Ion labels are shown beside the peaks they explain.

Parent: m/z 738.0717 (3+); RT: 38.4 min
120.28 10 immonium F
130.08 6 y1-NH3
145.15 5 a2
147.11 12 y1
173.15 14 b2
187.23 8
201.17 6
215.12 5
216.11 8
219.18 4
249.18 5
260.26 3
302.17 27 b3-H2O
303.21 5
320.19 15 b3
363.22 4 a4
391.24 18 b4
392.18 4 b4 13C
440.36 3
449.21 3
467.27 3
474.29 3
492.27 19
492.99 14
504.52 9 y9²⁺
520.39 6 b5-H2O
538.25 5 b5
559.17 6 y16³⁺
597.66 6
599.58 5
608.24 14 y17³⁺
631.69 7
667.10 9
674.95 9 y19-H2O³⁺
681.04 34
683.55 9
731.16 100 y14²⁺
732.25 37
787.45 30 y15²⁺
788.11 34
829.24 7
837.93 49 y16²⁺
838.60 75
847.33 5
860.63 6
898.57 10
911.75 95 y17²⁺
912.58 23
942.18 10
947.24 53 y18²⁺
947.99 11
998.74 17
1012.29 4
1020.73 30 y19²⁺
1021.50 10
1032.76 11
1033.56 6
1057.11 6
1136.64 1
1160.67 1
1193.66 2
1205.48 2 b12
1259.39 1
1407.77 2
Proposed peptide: ATFAFTLGSAHTPGRPPRVTK
Match confidence: high, 90%
Modified residues: none; Elemental formula: C100H158N30O27; Explained intensity: 55%; Backbone bonds with an ion: 8 of 20; Neutral mass: 2211.193 Da; Order not fixed by the main ion series: A1-T2, G8-T12, P13-T20

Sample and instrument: The origin of the sample is Mus musculus. Proteins were proteolysed with trypsin. Mass spectrometer Orbitrap Fusion, fragmentation HCD. Fragments were measured at unit resolution, so match them within 0.5 m/z.